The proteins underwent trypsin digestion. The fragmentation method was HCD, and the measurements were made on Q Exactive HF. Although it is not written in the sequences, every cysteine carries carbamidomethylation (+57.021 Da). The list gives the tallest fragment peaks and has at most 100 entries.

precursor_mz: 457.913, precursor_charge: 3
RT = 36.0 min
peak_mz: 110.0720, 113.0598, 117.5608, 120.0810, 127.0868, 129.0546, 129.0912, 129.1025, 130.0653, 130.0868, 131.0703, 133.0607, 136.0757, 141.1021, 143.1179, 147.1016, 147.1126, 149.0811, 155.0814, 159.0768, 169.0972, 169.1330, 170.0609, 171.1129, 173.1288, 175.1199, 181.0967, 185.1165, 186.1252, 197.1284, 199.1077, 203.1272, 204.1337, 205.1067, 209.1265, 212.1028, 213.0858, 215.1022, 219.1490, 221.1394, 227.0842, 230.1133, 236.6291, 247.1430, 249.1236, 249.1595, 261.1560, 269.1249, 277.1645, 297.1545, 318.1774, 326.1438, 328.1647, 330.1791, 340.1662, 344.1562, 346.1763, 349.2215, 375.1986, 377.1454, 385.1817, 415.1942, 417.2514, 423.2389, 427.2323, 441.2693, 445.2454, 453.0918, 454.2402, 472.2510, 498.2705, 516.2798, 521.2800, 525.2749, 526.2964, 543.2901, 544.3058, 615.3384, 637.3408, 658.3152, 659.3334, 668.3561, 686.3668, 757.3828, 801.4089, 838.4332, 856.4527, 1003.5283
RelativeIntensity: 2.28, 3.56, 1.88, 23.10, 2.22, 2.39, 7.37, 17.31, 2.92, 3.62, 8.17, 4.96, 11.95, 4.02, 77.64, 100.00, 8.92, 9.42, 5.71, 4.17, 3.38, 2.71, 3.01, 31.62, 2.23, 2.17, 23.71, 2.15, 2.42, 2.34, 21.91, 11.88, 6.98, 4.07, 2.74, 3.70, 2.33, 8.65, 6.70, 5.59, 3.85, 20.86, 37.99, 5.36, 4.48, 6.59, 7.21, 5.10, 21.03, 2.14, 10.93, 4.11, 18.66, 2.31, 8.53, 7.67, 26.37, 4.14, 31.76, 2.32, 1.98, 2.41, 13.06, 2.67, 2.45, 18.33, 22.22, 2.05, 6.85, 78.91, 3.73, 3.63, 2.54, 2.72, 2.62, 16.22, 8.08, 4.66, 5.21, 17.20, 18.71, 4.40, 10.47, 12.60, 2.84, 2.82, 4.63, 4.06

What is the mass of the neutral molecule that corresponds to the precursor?
1370.717 Da [(m/z − 1.00728) × 3].

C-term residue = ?
It is lysine (K).

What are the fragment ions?
y1+ at 147.11, y2+ at 204.13, y3+ at 261.16, y4+ at 318.18, y5+ at 375.20, y6+ at 472.25, y6++ at 236.63, y7+ at 543.29, y8+ at 658.32, y9+ at 757.38, y10+ at 856.45, y11+ at 1003.53, b2+ at 171.11, b5+ at 516.28, y1-H2O+ at 129.10, y1-NH3+ at 130.09, y2-H2O+ at 186.13, y10-H2O+ at 838.43, b5-H2O+ at 498.27, a2+ at 143.12, p++ at 686.37, int. PG-CO at 127.09, int. AP-CO at 141.10, int. PG at 155.08, int. AP at 169.10, int. VP-CO at 169.13, int. PT-H2O at 181.10, int. VP at 197.13, int. PT at 199.11, int. PGG at 212.10, int. VD at 215.10, int. FV-CO at 219.15, int. FV at 247.14, int. TF at 249.12, int. PGGG at 269.12, int. PGGGG at 326.14, int. PTF-H2O at 328.16, int. PTF at 346.18, int. VPTF at 445.25, imm F at 120.08

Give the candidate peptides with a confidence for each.
AVPTFVVDAPGGGGK
Estimated confidence: 99%
Other possibilities: nothing close

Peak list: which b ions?
b2 and b5.

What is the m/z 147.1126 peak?
For m/z 147.1126, the assignment is y1+: the last residue (K), charge 1+.

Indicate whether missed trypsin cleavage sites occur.
None were missed.